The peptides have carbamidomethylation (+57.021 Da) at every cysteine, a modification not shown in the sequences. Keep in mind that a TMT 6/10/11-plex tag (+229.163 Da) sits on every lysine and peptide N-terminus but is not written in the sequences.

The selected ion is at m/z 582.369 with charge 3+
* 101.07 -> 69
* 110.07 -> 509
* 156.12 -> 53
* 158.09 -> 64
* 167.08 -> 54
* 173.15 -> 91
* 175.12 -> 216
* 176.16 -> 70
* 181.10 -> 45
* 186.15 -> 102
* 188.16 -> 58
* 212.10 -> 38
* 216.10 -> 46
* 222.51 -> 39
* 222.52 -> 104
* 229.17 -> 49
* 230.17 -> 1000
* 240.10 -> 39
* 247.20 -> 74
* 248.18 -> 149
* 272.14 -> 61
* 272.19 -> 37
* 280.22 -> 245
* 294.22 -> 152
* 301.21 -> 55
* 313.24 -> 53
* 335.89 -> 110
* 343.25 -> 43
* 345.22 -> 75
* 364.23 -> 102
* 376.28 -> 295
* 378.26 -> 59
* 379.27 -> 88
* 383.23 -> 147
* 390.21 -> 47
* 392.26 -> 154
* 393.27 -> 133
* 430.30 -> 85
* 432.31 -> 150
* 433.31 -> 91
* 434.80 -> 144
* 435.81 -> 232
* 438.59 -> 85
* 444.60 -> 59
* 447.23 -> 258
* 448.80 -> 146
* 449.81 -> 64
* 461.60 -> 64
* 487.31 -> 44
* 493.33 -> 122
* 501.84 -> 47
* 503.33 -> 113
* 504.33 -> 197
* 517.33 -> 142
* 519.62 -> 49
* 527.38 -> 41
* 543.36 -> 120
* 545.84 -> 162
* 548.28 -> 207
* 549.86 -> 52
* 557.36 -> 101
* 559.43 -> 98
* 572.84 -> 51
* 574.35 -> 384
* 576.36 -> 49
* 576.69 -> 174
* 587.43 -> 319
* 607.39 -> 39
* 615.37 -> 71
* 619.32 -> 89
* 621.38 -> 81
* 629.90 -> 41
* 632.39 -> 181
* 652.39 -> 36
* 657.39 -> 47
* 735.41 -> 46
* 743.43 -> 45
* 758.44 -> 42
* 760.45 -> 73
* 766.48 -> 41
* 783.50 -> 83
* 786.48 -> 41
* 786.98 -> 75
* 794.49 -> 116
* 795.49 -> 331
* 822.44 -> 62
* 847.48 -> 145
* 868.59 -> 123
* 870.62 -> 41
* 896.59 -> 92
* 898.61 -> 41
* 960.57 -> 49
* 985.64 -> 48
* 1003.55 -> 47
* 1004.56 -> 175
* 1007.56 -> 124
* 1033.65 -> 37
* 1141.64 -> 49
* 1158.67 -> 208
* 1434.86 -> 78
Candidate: KPTLSQQQK
Assignment confidence: near certain, 99%
Alternatives: none
Modified residues: only the fixed ones; Formula: C69[13C]12H140N17[15N]3O21; Theoretical neutral mass: 1744.0816 Da; Intensity explained: 34%; Bond coverage: 7 of 8; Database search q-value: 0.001; Specificity: one end was not made by the enzyme
Fragment ions: y1 (376.28), y2 (504.33), y3 (632.39), y4 (760.45), y5 (847.48), y6 (960.57), y8 (1158.67), b1 (587.43), b1^2 (294.22), b3^2 (393.27), b4 (898.61), b4^2 (449.81), b5 (985.64), b5^2 (493.33), b6^2 (557.36), b7^2 (621.38), y2-NH3 (487.31), y3-NH3 (615.37), y4-NH3 (743.43), y8-NH3 (1141.64), a1 (559.43), a4 (870.62), precursor-H2O^3 (576.36), precursor-NH3^3 (576.69), Imm-Q (101.07), tag ion (230.17)

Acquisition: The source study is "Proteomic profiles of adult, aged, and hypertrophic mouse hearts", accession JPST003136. The origin of the sample is Mus musculus. Left ventricles homogenized and sonicated, trypsin digested, TMT 10-plex labelled, high-pH reversed-phase fractionated; nanoLC on Easy-nLC, 120 min gradient, Q-Exactive HF DDA top 15. Cleaved with trypsin. Fragmentation | HCD.